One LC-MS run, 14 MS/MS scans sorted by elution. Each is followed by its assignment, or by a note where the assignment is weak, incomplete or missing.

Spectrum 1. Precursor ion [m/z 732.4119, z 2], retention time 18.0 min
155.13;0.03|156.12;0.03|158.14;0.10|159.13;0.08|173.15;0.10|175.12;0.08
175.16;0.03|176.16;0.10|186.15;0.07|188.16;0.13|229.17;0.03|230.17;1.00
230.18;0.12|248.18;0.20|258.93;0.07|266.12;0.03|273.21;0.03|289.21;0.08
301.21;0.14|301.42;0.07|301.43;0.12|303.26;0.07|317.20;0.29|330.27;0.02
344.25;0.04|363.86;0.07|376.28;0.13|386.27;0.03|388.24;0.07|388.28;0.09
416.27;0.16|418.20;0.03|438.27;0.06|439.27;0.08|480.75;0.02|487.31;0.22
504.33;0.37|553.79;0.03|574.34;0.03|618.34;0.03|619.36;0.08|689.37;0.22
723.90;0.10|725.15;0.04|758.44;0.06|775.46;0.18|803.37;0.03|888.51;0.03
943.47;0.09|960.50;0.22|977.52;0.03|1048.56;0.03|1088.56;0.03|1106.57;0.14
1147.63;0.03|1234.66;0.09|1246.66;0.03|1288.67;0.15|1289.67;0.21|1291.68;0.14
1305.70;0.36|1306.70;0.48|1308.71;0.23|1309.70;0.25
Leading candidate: [TMT6plex]-SVASDRDQK[TMT6plex], probability 90%
Formula: C55[13C]8H108N16[15N]2O21; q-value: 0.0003; Neutral mass: 1462.809 Da; Order not shown by the fragments: none
Peak identities: {"cleaved tag": 230.17, "a(1)": 289.21, "b(1)": 317.20, "y(1)": 376.28, "y(4) 2+": 388.24, "a(2)": 388.28, "b(2)": 416.27, "b(7) 2+": 480.75, "b(3)": 487.31, "y(2)": 504.33, "b(4)": 574.34, "y(3)": 619.36, "b(5)": 689.37, "prec-NH3 2+": 723.90, "y(4)-NH3": 758.44, "y(4)": 775.46, "b(7)-NH3": 943.47, "b(7)": 960.50, "y(6)": 977.52, "y(7)": 1048.56, "b(8)": 1088.56, "y(8)": 1147.63}

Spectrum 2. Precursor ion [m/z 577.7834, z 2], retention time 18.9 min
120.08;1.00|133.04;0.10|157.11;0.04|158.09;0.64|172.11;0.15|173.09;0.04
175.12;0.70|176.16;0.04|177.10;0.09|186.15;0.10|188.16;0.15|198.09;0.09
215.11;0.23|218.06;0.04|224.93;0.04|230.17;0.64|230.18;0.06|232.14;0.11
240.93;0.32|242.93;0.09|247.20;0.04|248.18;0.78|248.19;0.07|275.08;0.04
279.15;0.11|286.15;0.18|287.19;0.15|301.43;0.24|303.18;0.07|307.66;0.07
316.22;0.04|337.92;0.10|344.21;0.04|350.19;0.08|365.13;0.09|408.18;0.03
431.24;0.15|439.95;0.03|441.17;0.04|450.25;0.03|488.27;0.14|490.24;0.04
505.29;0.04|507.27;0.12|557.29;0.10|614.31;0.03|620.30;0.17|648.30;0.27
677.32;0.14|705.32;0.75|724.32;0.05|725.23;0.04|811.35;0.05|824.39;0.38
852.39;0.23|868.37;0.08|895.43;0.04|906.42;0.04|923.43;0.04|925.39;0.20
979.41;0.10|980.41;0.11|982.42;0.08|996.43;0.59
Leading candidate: [TMT6plex]-GGSGC[Carbamidomethyl]GFAGR, probability 99%
Formula: C44[13C]4H76N15[15N]O15S; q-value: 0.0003; Neutral mass: 1153.552 Da; Order not shown by the fragments: none
Peak identities: {"Imm-F": 120.08, "Imm-C(cam)": 133.04, "y(1)-H2O": 157.11, "y(1)-NH3": 158.09, "y(1)": 175.12, "y(2)-NH3": 215.11, "internal GC[Carbamidomethyl]": 218.06, "cleaved tag": 230.17, "y(2)": 232.14, "internal GC[Carbamidomethyl]G": 275.08, "y(3)-NH3": 286.15, "b(1)": 287.19, "y(3)": 303.18, "a(2)": 316.22, "b(2)": 344.21, "internal C[Carbamidomethyl]GF": 365.13, "b(3)": 431.24, "y(4)": 450.25, "b(4)": 488.27, "y(5)-NH3": 490.24, "y(5)": 507.27, "a(5)": 620.30, "b(5)": 648.30, "a(6)": 677.32, "b(6)": 705.32, "y(7)": 724.32, "y(8)": 811.35, "a(7)": 824.39, "b(7)": 852.39, "y(9)": 868.37, "a(8)": 895.43, "b(8)": 923.43}

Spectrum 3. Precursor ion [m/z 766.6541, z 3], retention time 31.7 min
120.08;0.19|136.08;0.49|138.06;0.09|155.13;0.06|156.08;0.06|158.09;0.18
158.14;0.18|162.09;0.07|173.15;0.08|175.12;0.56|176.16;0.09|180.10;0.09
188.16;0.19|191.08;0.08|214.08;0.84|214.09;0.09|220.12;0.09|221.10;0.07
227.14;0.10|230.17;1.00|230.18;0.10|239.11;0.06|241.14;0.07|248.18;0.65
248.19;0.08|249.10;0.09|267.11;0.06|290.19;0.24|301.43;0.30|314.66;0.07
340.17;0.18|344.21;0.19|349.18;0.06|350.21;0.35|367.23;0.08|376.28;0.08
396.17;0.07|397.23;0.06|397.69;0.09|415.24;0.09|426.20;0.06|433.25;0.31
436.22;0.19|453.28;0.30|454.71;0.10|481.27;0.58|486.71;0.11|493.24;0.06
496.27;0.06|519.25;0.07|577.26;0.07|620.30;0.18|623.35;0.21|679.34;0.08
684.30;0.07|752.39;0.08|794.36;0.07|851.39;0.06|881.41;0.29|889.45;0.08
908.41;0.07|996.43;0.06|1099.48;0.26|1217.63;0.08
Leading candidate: [TMT6plex]-GGHM[Oxidation]DDGGYSMNFTM[Oxidation]SSSR, probability 70%; or [TMT6plex]-GGHM[Oxidation]DDGGYSM[Oxidation]NFTMSSSR, probability 15%
Neutral mass: 2296.940 Da
Peak identities for the first candidate: {"Imm-F": 120.08, "Imm-Y": 136.08, "y(1)-NH3": 158.09, "y(1)": 175.12, "cleaved tag": 230.17, "b(3) 2+": 241.14, "b(4) 2+": 314.66, "b(2)": 344.21, "y(3)": 349.18, "y(4)": 436.22, "a(3)": 453.28, "b(3)": 481.27, "b(8) 2+": 486.71, "y(5)-CH4SO": 519.25, "y(6)-CH4SO": 620.30, "b(5)-CH4SO": 679.34, "y(6)": 684.30, "b(6)-CH4SO": 794.36, "b(7)-CH4SO": 851.39, "y(8)-CH4SO": 881.41, "b(8)-CH4SO": 908.41, "y(10)-CH4SO": 1099.48}

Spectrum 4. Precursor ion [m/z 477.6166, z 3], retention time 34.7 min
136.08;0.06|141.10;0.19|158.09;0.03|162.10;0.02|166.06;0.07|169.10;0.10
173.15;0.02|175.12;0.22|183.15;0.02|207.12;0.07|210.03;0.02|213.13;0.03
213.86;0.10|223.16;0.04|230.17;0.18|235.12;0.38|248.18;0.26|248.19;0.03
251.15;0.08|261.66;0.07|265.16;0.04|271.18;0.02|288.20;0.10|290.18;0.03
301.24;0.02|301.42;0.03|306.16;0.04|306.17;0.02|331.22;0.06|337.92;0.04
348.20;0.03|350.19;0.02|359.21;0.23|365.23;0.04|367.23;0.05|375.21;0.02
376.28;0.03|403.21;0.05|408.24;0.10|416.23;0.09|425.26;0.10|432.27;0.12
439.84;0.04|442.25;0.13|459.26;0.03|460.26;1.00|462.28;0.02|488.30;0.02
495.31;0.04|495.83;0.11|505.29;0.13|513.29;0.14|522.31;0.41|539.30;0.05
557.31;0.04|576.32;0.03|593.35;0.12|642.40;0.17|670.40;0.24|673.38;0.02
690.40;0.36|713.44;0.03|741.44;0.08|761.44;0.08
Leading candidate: [TMT6plex]-ETPIAPAPHLR, probability 99%
Formula: C62[13C]4H108N17[15N]O17; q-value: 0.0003; Neutral mass: 1429.828 Da; Order not shown by the fragments: none
Peak identities: {"internal AP-CO": 141.10, "y(1)-NH3": 158.09, "internal AP": 169.10, "y(1)": 175.12, "internal PH-CO": 207.12, "y(3) 2+": 213.13, "internal HL-CO": 223.16, "cleaved tag": 230.17, "internal PH": 235.12, "internal HL": 251.15, "y(4) 2+": 261.66, "y(2)-NH3": 271.18, "y(2)": 288.20, "internal APH": 306.16, "a(1)": 331.22, "internal PHL": 348.20, "b(1)": 359.21, "internal PAPH": 403.21, "y(3)-NH3": 408.24, "y(3)": 425.26, "a(2)": 432.27, "b(2)-H2O": 442.25, "b(2)": 460.26, "y(4)-NH3": 505.29, "y(4)": 522.31, "b(3)-H2O": 539.30, "b(3)": 557.31, "y(5)-NH3": 576.32, "y(5)": 593.35, "a(4)": 642.40, "b(4)": 670.40, "y(6)-NH3": 673.38, "y(6)": 690.40, "a(5)": 713.44, "b(5)": 741.44, "y(7)": 761.44}

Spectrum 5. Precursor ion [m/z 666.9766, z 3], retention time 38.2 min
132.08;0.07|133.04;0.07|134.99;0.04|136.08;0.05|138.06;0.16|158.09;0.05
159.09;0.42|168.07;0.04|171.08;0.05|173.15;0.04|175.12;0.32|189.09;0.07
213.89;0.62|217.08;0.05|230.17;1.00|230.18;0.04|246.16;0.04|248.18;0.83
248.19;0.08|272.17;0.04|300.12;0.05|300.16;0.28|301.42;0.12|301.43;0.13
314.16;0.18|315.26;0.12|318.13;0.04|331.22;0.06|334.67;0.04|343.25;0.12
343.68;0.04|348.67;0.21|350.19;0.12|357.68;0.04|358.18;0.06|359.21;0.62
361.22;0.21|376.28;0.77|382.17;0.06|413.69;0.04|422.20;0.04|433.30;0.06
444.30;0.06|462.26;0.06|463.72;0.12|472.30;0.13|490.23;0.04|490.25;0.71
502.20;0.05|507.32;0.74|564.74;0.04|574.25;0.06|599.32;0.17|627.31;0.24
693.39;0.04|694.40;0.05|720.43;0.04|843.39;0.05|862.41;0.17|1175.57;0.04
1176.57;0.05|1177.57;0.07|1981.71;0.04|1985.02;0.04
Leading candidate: [TMT6plex]-EMHSETSDC[Carbamidomethyl]WMK[TMT6plex], probability 99%
Formula: C78[13C]8H133N19[15N]2O27S3; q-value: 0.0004; Neutral mass: 1997.908 Da; Order not shown by the fragments: T6-C9
Peak identities: {"Imm-C(cam)": 133.04, "Imm-W": 159.09, "internal TS-H2O": 171.08, "internal TS": 189.09, "internal SE": 217.08, "cleaved tag": 230.17, "b(3) 2+": 314.16, "internal WM": 318.13, "a(1)": 331.22, "b(4)-H2O 2+": 348.67, "b(4) 2+": 357.68, "b(1)": 359.21, "y(1)": 376.28, "b(5) 2+": 422.20, "a(2)": 462.26, "b(6)-H2O 2+": 463.72, "b(2)": 490.25, "y(2)": 507.32, "b(8)-H2O 2+": 564.74, "a(3)": 599.32, "b(3)": 627.31, "y(3)": 693.39, "b(5)": 843.39}

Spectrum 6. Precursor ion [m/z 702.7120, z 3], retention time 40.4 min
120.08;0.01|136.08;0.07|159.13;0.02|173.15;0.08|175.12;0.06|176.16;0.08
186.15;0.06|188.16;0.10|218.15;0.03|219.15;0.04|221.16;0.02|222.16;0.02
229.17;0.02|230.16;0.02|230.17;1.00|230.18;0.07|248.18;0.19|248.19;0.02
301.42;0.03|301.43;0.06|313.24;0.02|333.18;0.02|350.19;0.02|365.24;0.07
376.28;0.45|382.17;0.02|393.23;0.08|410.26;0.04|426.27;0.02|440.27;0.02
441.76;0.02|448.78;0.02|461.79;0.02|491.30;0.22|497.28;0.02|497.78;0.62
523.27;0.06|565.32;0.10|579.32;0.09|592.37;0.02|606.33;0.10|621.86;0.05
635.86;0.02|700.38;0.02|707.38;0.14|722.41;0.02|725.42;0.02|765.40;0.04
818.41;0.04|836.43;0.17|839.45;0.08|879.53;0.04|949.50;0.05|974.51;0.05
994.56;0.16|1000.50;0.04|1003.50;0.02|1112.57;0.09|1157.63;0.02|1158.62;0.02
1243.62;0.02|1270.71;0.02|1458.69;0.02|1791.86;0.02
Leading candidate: [TMT6plex]-YK[TMT6plex]EDYIETDDK[TMT6plex], probability 99%
Formula: C86[13C]12H151N16[15N]3O31; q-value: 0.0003; Neutral mass: 2105.114 Da; Order not shown by the fragments: K2-E3
Peak identities: {"Imm-Y": 136.08, "cleaved tag": 230.17, "a(1)": 365.24, "y(1)": 376.28, "b(1)": 393.23, "b(3) 2+": 440.27, "y(2)": 491.30, "b(4) 2+": 497.78, "b(5) 2+": 579.32, "y(3)": 606.33, "b(6) 2+": 635.86, "b(7) 2+": 700.38, "y(4)": 707.38, "internal K[TMT6plex]EDY": 765.40, "y(5)-H2O": 818.41, "y(5)": 836.43, "b(3)": 879.53, "y(6)": 949.50, "b(4)": 994.56, "y(7)": 1112.57, "b(5)": 1157.63, "b(5) isotope": 1158.62, "b(6)": 1270.71}

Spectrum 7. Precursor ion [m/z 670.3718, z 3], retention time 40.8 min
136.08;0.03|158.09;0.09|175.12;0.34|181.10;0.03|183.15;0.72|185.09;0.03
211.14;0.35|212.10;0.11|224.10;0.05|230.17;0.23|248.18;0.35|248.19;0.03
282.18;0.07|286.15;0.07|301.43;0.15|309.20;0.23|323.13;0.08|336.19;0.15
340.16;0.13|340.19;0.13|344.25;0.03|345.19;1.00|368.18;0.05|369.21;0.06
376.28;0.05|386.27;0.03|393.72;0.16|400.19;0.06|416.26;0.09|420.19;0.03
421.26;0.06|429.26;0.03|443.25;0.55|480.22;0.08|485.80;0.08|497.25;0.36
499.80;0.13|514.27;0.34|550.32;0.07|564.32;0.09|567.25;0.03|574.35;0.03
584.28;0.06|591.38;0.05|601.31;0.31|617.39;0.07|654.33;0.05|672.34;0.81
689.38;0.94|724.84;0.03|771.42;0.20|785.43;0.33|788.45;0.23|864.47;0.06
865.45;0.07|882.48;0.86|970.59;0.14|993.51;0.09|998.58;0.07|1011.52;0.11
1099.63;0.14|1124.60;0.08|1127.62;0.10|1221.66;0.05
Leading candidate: [TMT6plex]-RTSDVPLEPLASPNQR, probability 99%
Formula: C83[13C]4H146N25[15N]O28; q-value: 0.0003; Neutral mass: 2008.094 Da; Order not shown by the fragments: T2-S3, P13-Q15
Peak identities: {"y(1)-NH3": 158.09, "y(1)": 175.12, "internal PL-CO": 183.15, "internal SP": 185.09, "internal PL": 211.14, "internal PN": 212.10, "cleaved tag": 230.17, "internal PLA": 282.18, "y(2)-NH3": 286.15, "b(4)-H2O 2+": 336.19, "internal PNQ": 340.16, "internal PLE": 340.19, "b(4) 2+": 345.19, "internal PLAS": 369.21, "b(1)": 386.27, "y(3)-NH3": 400.19, "b(6) 2+": 443.25, "y(4)-NH3": 497.25, "b(7) 2+": 499.80, "y(4)": 514.27, "internal PLEPL": 550.32, "b(8) 2+": 564.32, "b(3)": 574.35, "y(5)-NH3": 584.28, "y(5)": 601.31, "y(6)-H2O": 654.33, "y(6)": 672.34, "b(4)": 689.38, "b(5)-NH3": 771.42, "y(7)": 785.43, "b(5)": 788.45, "y(8)-H2O": 864.47, "y(8)-NH3": 865.45, "y(8)": 882.48, "a(7)": 970.59, "y(9)-H2O": 993.51, "b(7)": 998.58, "y(9)": 1011.52, "a(8)": 1099.63, "y(10)": 1124.60, "b(8)": 1127.62, "y(11)": 1221.66}

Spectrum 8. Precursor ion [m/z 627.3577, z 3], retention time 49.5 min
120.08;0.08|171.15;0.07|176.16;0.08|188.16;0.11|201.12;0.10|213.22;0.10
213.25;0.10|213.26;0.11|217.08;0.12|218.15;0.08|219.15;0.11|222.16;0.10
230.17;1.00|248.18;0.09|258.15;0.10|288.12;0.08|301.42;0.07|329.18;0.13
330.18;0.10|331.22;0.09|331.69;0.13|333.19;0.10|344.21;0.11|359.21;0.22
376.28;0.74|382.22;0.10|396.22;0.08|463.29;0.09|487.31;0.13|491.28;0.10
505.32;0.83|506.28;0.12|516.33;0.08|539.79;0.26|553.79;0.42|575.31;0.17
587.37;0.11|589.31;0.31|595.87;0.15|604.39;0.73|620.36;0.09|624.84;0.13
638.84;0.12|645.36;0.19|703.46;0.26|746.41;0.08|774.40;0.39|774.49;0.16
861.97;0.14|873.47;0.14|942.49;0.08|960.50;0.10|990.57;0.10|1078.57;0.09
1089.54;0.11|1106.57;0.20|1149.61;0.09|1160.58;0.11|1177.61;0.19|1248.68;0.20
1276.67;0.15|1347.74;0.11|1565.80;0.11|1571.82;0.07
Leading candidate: [TMT6plex]-EFREVSEAVVEK[TMT6plex], probability 99%
Formula: C78[13C]8H140N18[15N]2O26; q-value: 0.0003; Neutral mass: 1879.051 Da; Order not shown by the fragments: S6-E7
Peak identities: {"Imm-F": 120.08, "internal SE": 217.08, "cleaved tag": 230.17, "internal SEA": 288.12, "a(1)": 331.22, "b(3) 2+": 331.69, "b(1)": 359.21, "y(1)": 376.28, "b(4) 2+": 396.22, "y(2)-H2O": 487.31, "y(2)": 505.32, "b(2)": 506.28, "b(7) 2+": 553.79, "b(8) 2+": 589.31, "y(3)": 604.39, "b(9) 2+": 638.84, "b(3)-NH3": 645.36, "y(4)": 703.46, "b(4)-NH3": 774.40, "y(5)": 774.49, "b(5)-NH3": 873.47, "b(6)-NH3": 960.50, "y(7)": 990.57, "a(7)": 1078.57, "b(7)-NH3": 1089.54, "b(7)": 1106.57, "a(8)": 1149.61, "b(8)-NH3": 1160.58, "b(8)": 1177.61, "a(9)": 1248.68, "b(9)": 1276.67}

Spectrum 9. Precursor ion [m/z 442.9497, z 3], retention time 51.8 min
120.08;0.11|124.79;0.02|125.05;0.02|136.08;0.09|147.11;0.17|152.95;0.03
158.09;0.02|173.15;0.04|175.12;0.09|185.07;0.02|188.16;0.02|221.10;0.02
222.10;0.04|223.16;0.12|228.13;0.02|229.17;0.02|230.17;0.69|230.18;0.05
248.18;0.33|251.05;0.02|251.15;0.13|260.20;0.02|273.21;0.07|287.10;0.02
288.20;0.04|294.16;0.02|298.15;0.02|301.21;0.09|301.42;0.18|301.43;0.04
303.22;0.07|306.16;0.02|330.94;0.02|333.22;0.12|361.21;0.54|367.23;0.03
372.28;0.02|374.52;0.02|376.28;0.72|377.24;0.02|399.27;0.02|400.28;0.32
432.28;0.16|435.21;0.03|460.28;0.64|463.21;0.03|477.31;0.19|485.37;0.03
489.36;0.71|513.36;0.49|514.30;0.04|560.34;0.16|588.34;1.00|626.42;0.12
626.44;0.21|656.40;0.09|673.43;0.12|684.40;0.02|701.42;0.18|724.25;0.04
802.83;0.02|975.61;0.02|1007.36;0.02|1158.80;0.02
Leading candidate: [TMT6plex]-MVQLHLK[TMT6plex], probability 98%
Formula: C55[13C]8H109N13[15N]2O13S; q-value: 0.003; Neutral mass: 1325.827 Da; Order not shown by the fragments: none
Peak identities: {"internal LH-CO": 223.16, "internal VQ": 228.13, "cleaved tag": 230.17, "internal LH": 251.15, "a(1)": 333.22, "b(1)": 361.21, "y(1)": 376.28, "a(2)": 432.28, "b(2)": 460.28, "y(2)": 489.36, "a(3)": 560.34, "b(3)": 588.34, "y(3)": 626.42, "a(4)": 673.43, "b(4)-NH3": 684.40, "b(4)": 701.42}

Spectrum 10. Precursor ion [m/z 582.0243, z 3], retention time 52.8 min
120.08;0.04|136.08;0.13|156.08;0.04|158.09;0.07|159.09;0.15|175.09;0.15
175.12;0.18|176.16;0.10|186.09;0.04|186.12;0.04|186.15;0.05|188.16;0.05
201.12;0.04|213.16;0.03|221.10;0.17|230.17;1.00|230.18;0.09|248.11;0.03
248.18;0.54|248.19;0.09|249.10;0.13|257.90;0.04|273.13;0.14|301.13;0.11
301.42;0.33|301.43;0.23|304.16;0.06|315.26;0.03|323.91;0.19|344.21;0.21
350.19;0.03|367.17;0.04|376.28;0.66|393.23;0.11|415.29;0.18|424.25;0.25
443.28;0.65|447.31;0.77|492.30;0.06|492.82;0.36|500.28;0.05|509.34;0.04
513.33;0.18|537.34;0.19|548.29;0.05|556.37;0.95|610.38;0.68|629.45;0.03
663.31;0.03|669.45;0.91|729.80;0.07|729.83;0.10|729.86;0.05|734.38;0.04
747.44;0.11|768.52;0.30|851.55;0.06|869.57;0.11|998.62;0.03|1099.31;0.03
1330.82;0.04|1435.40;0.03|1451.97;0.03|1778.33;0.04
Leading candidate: [TMT6plex]-NVLLVTQHYAK[TMT6plex], probability 99%
Formula: C75[13C]8H136N18[15N]2O20; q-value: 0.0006; Neutral mass: 1743.051 Da; Order not shown by the fragments: none
Peak identities: {"Imm-Y": 136.08, "internal VT": 201.12, "internal VL": 213.16, "cleaved tag": 230.17, "internal HY-CO": 273.13, "internal HY": 301.13, "b(1)": 344.21, "internal TQH": 367.17, "y(1)": 376.28, "a(2)": 415.29, "b(2)": 443.28, "y(2)": 447.31, "b(3)": 556.37, "y(3)": 610.38, "b(4)": 669.45, "y(4)": 747.44, "b(5)": 768.52, "b(6)-H2O": 851.55, "b(6)": 869.57}

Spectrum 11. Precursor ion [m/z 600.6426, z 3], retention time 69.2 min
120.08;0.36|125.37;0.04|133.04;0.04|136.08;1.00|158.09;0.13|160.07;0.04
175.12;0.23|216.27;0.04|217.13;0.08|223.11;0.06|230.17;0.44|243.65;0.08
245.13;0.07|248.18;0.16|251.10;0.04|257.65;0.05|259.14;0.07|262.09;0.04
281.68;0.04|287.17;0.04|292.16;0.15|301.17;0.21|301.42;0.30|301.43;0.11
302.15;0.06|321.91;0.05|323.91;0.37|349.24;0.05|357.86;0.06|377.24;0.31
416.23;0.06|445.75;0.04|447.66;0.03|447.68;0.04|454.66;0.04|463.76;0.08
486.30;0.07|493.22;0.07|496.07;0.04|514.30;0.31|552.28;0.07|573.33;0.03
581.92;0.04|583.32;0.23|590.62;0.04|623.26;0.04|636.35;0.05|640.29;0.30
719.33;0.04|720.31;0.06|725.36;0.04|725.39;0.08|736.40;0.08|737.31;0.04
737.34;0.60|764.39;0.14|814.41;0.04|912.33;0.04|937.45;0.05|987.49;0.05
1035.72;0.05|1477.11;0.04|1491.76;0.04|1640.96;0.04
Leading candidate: [TMT6plex]-FHSYVSLPFGC[Carbamidomethyl]TR, probability 99%
Formula: C80[13C]4H123N20[15N]O21S; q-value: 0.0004; Neutral mass: 1798.906 Da; Order not shown by the fragments: S6-L7, G10-T12
Peak identities: {"Imm-F": 120.08, "Imm-C(cam)": 133.04, "Imm-Y": 136.08, "y(1)-NH3": 158.09, "y(1)": 175.12, "internal PF-CO": 217.13, "internal SY-CO": 223.11, "cleaved tag": 230.17, "internal PF": 245.13, "internal SY": 251.10, "b(2) 2+": 257.65, "y(2)-NH3": 259.14, "internal C[Carbamidomethyl]T": 262.09, "b(3)-H2O 2+": 292.16, "b(3) 2+": 301.17, "internal PFG": 302.15, "a(1)": 349.24, "b(1)": 377.24, "a(2)": 486.30, "y(4)": 493.22, "b(2)": 514.30, "a(3)": 573.33, "b(3)-H2O": 583.32, "y(5)-NH3": 623.26, "y(5)": 640.29, "y(6)-H2O": 719.33, "y(6)-NH3": 720.31, "a(4)": 736.40, "y(6)": 737.34, "b(4)": 764.39, "y(8)": 937.45}

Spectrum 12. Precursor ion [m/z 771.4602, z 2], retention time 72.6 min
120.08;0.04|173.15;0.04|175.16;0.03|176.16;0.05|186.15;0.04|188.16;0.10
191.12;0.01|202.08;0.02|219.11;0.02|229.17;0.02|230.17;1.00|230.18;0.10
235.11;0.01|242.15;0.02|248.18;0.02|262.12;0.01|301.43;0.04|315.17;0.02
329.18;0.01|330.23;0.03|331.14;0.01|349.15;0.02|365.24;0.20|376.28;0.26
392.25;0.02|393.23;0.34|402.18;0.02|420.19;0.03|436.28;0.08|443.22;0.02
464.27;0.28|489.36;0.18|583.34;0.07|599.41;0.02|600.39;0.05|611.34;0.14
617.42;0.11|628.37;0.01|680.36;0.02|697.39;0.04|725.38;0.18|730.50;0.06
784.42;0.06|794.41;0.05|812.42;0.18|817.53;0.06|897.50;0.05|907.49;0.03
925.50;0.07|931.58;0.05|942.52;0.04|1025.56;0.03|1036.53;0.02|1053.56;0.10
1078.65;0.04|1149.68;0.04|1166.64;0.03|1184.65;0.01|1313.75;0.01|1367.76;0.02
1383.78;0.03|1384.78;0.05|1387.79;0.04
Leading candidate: [TMT6plex]-YAFNSLQLK[TMT6plex], probability 99%
Formula: C67[13C]8H118N14[15N]2O18; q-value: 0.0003; Neutral mass: 1540.906 Da; Order not shown by the fragments: none
Peak identities: {"Imm-F": 120.08, "internal AF-CO": 191.12, "internal NS": 202.08, "internal AF": 219.11, "cleaved tag": 230.17, "internal LQ": 242.15, "internal FN": 262.12, "internal NSL": 315.17, "internal SLQ": 329.18, "internal FNS-H2O": 331.14, "internal FNS": 349.15, "a(1)": 365.24, "y(1)": 376.28, "b(1)": 393.23, "internal AFNS": 420.19, "a(2)": 436.28, "internal NSLQ": 443.22, "b(2)": 464.27, "y(2)": 489.36, "a(3)": 583.34, "y(3)-H2O": 599.41, "y(3)-NH3": 600.39, "b(3)": 611.34, "y(3)": 617.42, "a(4)": 697.39, "b(4)": 725.38, "y(4)": 730.50, "a(5)": 784.42, "b(5)-H2O": 794.41, "b(5)": 812.42, "y(5)": 817.53, "a(6)": 897.50, "b(6)-H2O": 907.49, "b(6)": 925.50, "y(6)": 931.58, "a(7)": 1025.56, "b(7)-NH3": 1036.53, "b(7)": 1053.56, "y(7)": 1078.65, "y(8)": 1149.68, "b(8)": 1166.64}

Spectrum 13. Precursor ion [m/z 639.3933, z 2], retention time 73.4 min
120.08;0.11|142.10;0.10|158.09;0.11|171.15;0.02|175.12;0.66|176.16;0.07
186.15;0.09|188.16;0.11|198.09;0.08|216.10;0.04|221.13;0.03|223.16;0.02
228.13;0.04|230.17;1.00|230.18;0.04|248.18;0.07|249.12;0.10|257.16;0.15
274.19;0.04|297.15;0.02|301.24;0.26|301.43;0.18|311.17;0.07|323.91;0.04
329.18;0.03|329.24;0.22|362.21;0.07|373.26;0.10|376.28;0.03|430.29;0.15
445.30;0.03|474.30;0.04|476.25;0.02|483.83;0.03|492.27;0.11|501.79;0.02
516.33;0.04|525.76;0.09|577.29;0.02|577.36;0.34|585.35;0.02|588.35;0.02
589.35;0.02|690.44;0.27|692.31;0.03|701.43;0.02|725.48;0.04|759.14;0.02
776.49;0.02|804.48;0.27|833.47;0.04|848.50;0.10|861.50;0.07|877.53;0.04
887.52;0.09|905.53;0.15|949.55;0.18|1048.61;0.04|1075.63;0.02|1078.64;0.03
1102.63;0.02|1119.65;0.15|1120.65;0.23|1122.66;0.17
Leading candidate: [TMT6plex]-VTFLNTVVR, probability 99%
Formula: C56[13C]4H101N14[15N]O15; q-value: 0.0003; Neutral mass: 1276.772 Da; Order not shown by the fragments: none
Peak identities: {"Imm-F": 120.08, "y(1)-NH3": 158.09, "y(1)": 175.12, "internal NT-H2O": 198.09, "internal NT": 216.10, "internal TF-CO": 221.13, "internal LN": 228.13, "cleaved tag": 230.17, "internal TF": 249.12, "y(2)-NH3": 257.16, "y(2)": 274.19, "a(1)": 301.24, "internal LNT-H2O": 311.17, "internal LNT": 329.18, "b(1)": 329.24, "internal TFL": 362.21, "y(3)": 373.26, "b(2)": 430.29, "y(4)": 474.30, "internal TFLN": 476.25, "b(3)": 577.36, "y(5)": 588.35, "b(4)": 690.44, "y(6)": 701.43, "a(5)": 776.49, "b(5)": 804.48, "y(7)": 848.50, "a(6)": 877.53, "b(6)-H2O": 887.52, "b(6)": 905.53, "y(8)": 949.55}

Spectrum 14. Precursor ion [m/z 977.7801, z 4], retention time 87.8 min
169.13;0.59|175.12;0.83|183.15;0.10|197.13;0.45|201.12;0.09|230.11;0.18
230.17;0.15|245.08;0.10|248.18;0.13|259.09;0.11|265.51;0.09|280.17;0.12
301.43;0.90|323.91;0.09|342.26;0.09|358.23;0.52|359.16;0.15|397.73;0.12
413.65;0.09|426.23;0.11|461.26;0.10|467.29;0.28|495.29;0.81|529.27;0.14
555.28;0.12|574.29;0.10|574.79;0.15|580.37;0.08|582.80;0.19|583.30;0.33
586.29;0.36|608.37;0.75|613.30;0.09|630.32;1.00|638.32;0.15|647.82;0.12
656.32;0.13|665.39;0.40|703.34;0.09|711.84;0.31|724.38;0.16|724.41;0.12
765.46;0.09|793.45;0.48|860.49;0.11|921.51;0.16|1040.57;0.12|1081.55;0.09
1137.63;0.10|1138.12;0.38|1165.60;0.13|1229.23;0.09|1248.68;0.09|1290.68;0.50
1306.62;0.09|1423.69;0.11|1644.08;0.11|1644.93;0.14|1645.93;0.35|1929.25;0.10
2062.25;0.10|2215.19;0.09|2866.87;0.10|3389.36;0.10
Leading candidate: [TMT6plex]-QHLGQQGADEEVIPVTQETVVLPIPVRDTPQER, probability 90%
Formula: C167[13C]4H280N47[15N]O56; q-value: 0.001; Neutral mass: 3907.091 Da; Order not shown by the fragments: G7-D9, V12-I13, P14-E18, T19-D28, P30-E32
Peak identities: {"internal PV-CO": 169.13, "y(1)": 175.12, "internal PV": 197.13, "internal VT": 201.12, "internal TQ": 230.11, "cleaved tag": 230.17, "internal DE": 245.08, "internal EE": 259.09, "b(1)": 358.23, "internal TQE": 359.16, "internal PVTQ": 426.23, "b(6) 2+": 461.26, "a(2)": 467.29, "b(2)": 495.29, "y(4)": 529.27, "internal PVTQE": 555.28, "b(9)-NH3 2+": 574.29, "a(3)": 580.37, "b(9) 2+": 582.80, "b(3)": 608.37, "y(5)-NH3": 613.30, "y(5)": 630.32, "b(10)-H2O 2+": 638.32, "internal PVTQET": 656.32, "b(4)": 665.39, "b(11) 2+": 711.84, "a(5)": 765.46, "b(5)": 793.45, "y(15) 2+": 860.49, "b(6)": 921.51, "y(20) 2+": 1137.63, "y(11)-NH3": 1290.68}

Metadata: The sample comes from Mus musculus. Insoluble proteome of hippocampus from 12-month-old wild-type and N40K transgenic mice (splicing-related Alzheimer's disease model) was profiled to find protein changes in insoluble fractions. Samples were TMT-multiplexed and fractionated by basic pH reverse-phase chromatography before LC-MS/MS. Experimental condition: run type: fraction series; material: hippocampus; time: 12 months of age; extract: RIPA-insoluble fraction (8 M urea, 2% SDS); tmt mix: wild type and N40K transgenic; fraction: 34. The digestion used trypsin. MS instrument: Q Exactive HF | fragmentation: HCD.